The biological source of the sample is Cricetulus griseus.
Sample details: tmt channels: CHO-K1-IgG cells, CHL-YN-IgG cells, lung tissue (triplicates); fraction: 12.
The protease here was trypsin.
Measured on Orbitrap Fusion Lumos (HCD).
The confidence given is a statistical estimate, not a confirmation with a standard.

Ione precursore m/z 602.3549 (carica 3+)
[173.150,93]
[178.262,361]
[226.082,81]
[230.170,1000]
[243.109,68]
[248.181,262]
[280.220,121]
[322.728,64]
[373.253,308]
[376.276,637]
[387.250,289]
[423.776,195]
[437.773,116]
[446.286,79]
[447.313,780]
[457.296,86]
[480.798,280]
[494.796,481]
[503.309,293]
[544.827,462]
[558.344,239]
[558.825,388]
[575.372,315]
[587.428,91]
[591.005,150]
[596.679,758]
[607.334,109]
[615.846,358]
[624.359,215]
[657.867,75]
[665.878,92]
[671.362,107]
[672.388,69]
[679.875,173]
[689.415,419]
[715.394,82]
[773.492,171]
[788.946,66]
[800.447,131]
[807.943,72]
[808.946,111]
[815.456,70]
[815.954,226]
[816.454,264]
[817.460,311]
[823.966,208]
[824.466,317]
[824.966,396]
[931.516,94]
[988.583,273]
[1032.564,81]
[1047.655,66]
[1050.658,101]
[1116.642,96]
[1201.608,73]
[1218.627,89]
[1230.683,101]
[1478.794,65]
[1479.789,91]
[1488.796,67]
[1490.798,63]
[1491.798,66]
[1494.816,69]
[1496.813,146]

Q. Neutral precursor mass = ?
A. Multiplying (m/z − 1.00728) by 3 gives a neutral mass of 1804.043 Da.

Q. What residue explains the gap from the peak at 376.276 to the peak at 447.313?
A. The gap is 71.037, which matches alanine (A), residue mass 71.037.

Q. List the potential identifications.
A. (tmt)-K(tmt)GETNQNQAK(tmt)
How sure: confident, 99%

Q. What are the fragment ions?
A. 230.170 cleaved tag, 447.313 y2, 596.679 precursor-17^3, 376.276 y1, 494.796 b5^2, 689.415 y4, 558.825 b6^2, 615.846 b7^2, 575.372 y3, 387.250 b3^2, 988.583 b5, 558.344 y3-17, 679.875 b8^2, 773.492 b3, 800.447 y5-17, 437.773 b4^2, 607.334 b7-17^2, 671.362 b8-17^2, 1230.683 b7, 1116.642 b6, 931.516 y6, 587.428 b1, 1218.627 y9, 715.394 b9^2, 1032.564 y7, 1201.608 y9-17, 672.388 y4-17, 243.109 internal NQ, 322.728 b2^2

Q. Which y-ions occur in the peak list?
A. y1, y2, y3, y4, y6, y7 and y9.

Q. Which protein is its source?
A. Ribosome-binding protein 1 (I79_001876, G3GVX1), residues 446 to 455; number of other genes with the same peptide: 3.

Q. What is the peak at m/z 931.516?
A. The ion observed at m/z 931.516 is y6. It represents the last 6 residues (NQNQAK), charge 1+.